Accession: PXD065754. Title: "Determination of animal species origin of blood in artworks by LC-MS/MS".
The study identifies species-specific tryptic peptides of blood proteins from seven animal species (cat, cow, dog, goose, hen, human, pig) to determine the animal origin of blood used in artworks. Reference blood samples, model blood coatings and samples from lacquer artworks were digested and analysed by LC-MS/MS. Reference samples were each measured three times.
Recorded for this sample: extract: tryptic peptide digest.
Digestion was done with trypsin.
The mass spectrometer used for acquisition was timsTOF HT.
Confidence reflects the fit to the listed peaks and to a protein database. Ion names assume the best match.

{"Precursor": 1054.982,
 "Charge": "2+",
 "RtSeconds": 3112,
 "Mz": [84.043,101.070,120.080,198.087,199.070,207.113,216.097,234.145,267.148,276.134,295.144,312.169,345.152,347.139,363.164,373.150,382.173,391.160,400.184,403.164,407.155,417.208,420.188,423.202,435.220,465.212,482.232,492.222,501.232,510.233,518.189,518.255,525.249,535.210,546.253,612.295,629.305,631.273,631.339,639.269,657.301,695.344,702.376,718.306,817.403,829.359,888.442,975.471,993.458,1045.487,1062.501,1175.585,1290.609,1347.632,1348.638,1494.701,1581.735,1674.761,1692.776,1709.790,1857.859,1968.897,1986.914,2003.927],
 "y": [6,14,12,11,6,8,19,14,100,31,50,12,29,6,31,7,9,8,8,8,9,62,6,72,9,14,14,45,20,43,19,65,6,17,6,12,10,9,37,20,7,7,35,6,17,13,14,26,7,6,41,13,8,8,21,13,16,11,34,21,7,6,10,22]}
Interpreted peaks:
84.043 imm(Q-NH3)
101.070 imm(Q)
120.080 imm(F)
198.087 internal QS-H2O
216.097 internal QS
234.145 y2
267.148 a2
276.134 internal FQ
295.144 b2
345.152 internal FQS-H2O
363.164 internal FQS
407.155 internal SFGD
417.208 y4-H2O
420.188 internal QSFG
423.202 b3
435.220 y4
492.222 b4-H2O
510.233 b4
629.305 a5
657.301 b5
829.359 b7
993.458 y9
1581.735 y15-H2O
1674.761 b15
Best match: FFQSFGDLSSADAIM(+57.02)SNSK
Confidence: 35%
Alternative assignments: something else, 65%
Precursor neutral mass: 2107.949 Da